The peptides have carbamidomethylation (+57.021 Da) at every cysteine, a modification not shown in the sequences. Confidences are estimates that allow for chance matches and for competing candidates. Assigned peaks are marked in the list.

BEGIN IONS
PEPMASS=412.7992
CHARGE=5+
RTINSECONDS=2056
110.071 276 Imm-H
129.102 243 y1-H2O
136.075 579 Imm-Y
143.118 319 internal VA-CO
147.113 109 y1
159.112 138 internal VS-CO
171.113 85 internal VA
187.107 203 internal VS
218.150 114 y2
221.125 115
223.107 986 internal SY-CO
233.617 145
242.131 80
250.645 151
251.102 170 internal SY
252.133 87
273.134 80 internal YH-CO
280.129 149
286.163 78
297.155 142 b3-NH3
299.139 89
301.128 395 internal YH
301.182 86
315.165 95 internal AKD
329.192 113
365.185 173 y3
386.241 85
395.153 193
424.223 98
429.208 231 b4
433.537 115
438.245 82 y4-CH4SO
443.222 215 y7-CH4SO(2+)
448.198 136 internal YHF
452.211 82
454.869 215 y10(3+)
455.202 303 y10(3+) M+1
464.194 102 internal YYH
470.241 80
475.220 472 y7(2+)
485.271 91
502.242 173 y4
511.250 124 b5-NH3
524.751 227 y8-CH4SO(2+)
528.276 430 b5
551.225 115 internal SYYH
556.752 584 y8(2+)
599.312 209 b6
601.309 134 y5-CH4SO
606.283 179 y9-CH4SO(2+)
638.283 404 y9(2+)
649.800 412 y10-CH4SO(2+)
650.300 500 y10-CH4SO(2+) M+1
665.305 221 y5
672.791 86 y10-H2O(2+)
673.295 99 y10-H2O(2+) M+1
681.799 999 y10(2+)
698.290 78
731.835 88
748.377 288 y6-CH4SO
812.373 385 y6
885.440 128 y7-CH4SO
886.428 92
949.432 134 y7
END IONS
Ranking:
1. NAKDVAVSYYHFYHM[Oxidation]AK, near certain, 99%
PTMs: oxidation on M15; Formula: C95H134N24O26S; Theoretical neutral mass: 2058.9622 Da; Intensity explained: 85%; Bond coverage: 13 of 16

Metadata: Sample: Homo sapiens. Peptides were produced with trypsin as the protease. MS2 fragmentation method: HCD.